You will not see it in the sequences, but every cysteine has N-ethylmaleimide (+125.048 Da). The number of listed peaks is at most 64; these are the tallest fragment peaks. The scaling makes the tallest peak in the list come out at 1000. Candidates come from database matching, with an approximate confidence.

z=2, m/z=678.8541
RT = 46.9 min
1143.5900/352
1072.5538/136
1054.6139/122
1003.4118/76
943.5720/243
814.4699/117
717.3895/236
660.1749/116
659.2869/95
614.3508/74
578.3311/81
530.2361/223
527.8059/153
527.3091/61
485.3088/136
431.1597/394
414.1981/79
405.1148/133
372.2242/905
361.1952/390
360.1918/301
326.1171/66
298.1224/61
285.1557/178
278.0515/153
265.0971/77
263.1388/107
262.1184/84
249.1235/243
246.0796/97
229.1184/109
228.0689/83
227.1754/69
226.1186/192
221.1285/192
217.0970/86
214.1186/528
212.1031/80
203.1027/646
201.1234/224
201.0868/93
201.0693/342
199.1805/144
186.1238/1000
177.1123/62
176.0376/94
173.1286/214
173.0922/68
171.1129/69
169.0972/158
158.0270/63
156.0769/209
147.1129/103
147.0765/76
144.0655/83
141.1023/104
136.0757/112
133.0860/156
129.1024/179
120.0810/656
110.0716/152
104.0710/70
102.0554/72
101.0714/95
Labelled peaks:
147.1129 → y1 +K
372.2242 → y3 +PQ
485.3088 → y4 +I
614.3508 → y5 +E
814.4699 → y7 +SI
1072.5538 → y9 +EE
1143.5900 → y10 +A
214.1186 → b2 +NV
285.1557 → b3 +A
414.1981 → b4 +E
129.1024 → y1-18
186.1238 → a2
101.0714 → Imm-Q
102.0554 → Imm-E
Possible identities:
- NVAEESIEIPQK - 0.99
PTMs: none
Calculated monoisotopic mass: 1355.6933 Da
Mass error: +0.3 ppm
Matched intensity: 33%
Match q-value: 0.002
Protein: K Homology domain-containing protein (vgln-1, Q17832)
Protein positions: 635-646
Protein's organism: Caenorhabditis elegans
Precursor neutral mass: 1355.694 Da
Peptide ends: one end was not made by the enzyme
Residues the ladder does not order: N1-V2, S6-I7, P10-Q11

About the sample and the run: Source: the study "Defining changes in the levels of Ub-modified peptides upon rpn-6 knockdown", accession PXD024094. Sample source (organism): Caenorhabditis elegans. Worms lysed in urea, trypsin digested, diGly (K-ε-GG) antibody enrichment of Ub-peptides, C18 StageTip cleanup, label-free LC-MS/MS on Q Exactive Plus. Proteolysis was carried out with trypsin. Fragmentation was done with HCD.